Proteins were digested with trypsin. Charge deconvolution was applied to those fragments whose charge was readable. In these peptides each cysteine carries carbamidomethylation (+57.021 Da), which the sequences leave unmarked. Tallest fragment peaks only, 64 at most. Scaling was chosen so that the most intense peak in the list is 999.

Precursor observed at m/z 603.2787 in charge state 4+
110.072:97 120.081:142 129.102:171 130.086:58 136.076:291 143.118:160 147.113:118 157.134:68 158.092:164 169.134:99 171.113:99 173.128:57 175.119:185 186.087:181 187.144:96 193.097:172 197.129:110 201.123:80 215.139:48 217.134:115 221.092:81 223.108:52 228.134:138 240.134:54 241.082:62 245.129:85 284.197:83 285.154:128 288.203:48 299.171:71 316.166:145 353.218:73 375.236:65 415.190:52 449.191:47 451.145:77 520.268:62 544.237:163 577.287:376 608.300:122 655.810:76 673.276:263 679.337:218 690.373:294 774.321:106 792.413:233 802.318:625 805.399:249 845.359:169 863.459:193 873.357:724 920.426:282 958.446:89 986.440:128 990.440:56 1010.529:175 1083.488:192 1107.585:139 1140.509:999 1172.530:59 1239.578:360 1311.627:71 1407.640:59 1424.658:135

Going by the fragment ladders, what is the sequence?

Charge 4+ and m/z 603.2787 put the neutral mass of the precursor at 2409.086 Da.

Reading from the C-terminal end, the y series starts at water plus a proton (19.018):
y1 147.113: +128.095 = K
y ion 520.268: +373.155 = an unassigned stretch
y ion 577.287: +57.019 = G
y ion 690.373: +113.086 = L/I
y ion 805.399: +115.026 = D
y ion 920.426: +115.027 = D
y ion 1083.488: +163.062 = Y
y ion 1140.509: +57.021 = G
y ion 1239.578: +99.069 = V
y ion 1424.658: +185.080 = tentatively A + N, or G + Q, order unknown
Last y -> MH+ (whole peptide): 985.43 = an unassigned stretch

Start at 1.007 (a proton) and follow the b series from the N-terminus:
b ion 415.190: +414.183 = an unassigned stretch
b ion 544.237: +129.047 = E
b ion 673.276: +129.039 = E
b ion 802.318: +129.042 = E
b ion 873.357: +71.039 = A
b ion 986.440: +113.083 = L/I

So far the sequence reads {414.183}EEEAL{185.080}VGYDDLG{373.155}K, with masses in place of the unread parts. Any L could be I.

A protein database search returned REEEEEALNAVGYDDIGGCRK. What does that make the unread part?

414.183: REE, 414.186 by calculation
185.080: NA, 185.080 by calculation
373.155: GC[Carbamidomethyl]R, 373.153 by calculation
Calculated mass 2409.087 Da; observed 2409.086 Da.

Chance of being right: 99%
Annotated peaks: [(129.10, "y1-H2O"), (130.09, "y1-NH3"), (136.08, "immonium Y"), (143.12, "internal AV-CO"), (147.11, "y1"), (158.09, "internal NA-CO"), (171.11, "internal AV"), (186.09, "internal NA"), (193.10, "y5+++"), (221.09, "internal GY"), (228.13, "internal LN"), (285.15, "internal NAV"), (299.17, "internal ALN"), (415.19, "b3"), (451.15, "internal GYDD"), (520.27, "y4"), (544.24, "b4"), (577.29, "y5"), (655.81, "y12++"), (673.28, "b5"), (690.37, "y6"), (774.32, "a6"), (802.32, "b6"), (805.40, "y7"), (845.36, "a7"), (873.36, "b7"), (920.43, "y8"), (958.45, "a8"), (986.44, "b8"), (1083.49, "y9"), (1140.51, "y10"), (1239.58, "y11"), (1407.64, "y13-NH3"), (1424.66, "y13")]